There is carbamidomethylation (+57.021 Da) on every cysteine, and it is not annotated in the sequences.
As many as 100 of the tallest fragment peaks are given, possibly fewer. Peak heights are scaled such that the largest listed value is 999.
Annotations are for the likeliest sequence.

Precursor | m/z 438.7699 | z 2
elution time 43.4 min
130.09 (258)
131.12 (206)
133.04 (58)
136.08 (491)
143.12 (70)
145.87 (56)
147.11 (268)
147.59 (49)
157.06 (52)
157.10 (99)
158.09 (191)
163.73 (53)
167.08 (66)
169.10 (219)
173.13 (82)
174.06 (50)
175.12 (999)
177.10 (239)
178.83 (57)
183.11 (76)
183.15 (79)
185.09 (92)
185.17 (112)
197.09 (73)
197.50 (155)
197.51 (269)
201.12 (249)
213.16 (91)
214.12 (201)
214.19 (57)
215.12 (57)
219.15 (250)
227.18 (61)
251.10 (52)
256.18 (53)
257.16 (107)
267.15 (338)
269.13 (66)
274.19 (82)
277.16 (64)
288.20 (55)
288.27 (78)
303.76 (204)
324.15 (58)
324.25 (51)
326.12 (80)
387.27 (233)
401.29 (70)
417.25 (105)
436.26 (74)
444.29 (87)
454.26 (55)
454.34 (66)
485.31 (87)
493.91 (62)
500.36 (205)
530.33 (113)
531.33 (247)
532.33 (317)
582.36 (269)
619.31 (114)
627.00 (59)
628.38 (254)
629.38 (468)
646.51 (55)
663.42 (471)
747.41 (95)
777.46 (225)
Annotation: y1 +R 175.12 | y2 +V 274.19 | y3 +L 387.27 | y4 +L 500.36 | y5 +Y 663.42 | y6 +N 777.46 | b2 +VN 214.12 | y1-NH3 158.09 | y2-H2O 256.18 | y2-NH3 257.16 | b2-NH3 197.09 | immonium Y 136.08
Sequence: VNYLLVR
Confidence in the match: 99%
Other candidates: n/a
Elemental formula: C41H69N11O10; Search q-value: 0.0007; Source protein: C-type lectin domain-containing protein (LOC100062827, A0A3Q2I4D3); Observed mass: 875.525 Da; Cleavage: one end was not made by the enzyme; Order not shown by the fragments: none

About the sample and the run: Sample organism: Equus caballus. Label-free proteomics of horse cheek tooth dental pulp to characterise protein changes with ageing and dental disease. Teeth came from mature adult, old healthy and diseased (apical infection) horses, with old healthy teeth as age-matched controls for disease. Sample details: material: dental pulp of cheek tooth; extract: guanidine hydrochloride extract. Digestion of the proteins employed trypsin. The peptides were measured on Q Exactive HF.